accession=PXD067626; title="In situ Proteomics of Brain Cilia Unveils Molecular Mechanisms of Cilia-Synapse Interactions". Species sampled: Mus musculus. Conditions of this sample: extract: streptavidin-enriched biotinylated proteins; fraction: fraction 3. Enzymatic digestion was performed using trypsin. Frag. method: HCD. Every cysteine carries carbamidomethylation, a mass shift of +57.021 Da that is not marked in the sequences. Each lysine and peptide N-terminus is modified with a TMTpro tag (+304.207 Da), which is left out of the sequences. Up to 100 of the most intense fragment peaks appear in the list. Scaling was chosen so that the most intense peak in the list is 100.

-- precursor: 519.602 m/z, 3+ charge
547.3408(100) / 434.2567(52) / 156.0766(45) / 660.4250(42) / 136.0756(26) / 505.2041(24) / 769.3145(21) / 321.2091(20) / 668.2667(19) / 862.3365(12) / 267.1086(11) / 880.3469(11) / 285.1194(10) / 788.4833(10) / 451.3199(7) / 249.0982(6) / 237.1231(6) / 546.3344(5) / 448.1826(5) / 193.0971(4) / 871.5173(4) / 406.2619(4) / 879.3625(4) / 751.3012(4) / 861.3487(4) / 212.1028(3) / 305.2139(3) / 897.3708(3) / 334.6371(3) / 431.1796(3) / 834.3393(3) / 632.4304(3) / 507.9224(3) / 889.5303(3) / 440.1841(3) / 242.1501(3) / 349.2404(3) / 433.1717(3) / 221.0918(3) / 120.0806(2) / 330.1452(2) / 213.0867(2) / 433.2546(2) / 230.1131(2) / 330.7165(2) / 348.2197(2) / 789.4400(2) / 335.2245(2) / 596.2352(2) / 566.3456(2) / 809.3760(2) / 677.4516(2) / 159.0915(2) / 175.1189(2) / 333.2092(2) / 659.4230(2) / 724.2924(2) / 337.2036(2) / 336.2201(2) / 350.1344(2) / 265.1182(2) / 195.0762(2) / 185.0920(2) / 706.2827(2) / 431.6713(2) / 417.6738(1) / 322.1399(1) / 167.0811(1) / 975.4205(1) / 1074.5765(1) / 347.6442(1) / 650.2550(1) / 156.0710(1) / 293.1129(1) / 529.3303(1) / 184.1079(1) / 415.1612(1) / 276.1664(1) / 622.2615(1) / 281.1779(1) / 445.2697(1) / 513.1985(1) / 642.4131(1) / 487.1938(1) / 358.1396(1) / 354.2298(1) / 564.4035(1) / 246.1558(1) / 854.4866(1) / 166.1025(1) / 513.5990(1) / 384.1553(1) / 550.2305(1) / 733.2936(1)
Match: EILQTYGYEH (confidence 0.99)
Calculated mass: 1555.7843 Da; Intensity explained: 77%; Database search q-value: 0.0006
Ions assigned:
547.3408 → b2
434.2567 → b1
156.0766 → y1
660.4250 → b3
136.0756 → Imm-Y
505.2041 → y4
769.3145 → y6
668.2667 → y5
267.1086 → y2-H2O
880.3469 → y7-NH3
285.1194 → y2
788.4833 → b4
237.1231 → internal TY-CO
448.1826 → y3
193.0971 → internal YG-CO
871.5173 → b5-H2O
406.2619 → a1
879.3625 → y7-H2O
751.3012 → y6-H2O
212.1028 → internal QT-H2O
305.2139 → cleaved tag
897.3708 → y7
334.6371 → y5 2+
632.4304 → a3
889.5303 → b5
440.1841 → y7-H2O 2+
242.1501 → internal LQ
221.0918 → internal YG
230.1131 → internal QT
350.1344 → internal GYE
265.1182 → internal TY
322.1399 → internal TYG
650.2550 → y5-H2O
293.1129 → internal YE
529.3303 → b2-H2O
513.1985 → internal YGYE
642.4131 → b3-H2O
487.1938 → y4-H2O
513.5990 → p-H2O 3+
384.1553 → internal YGY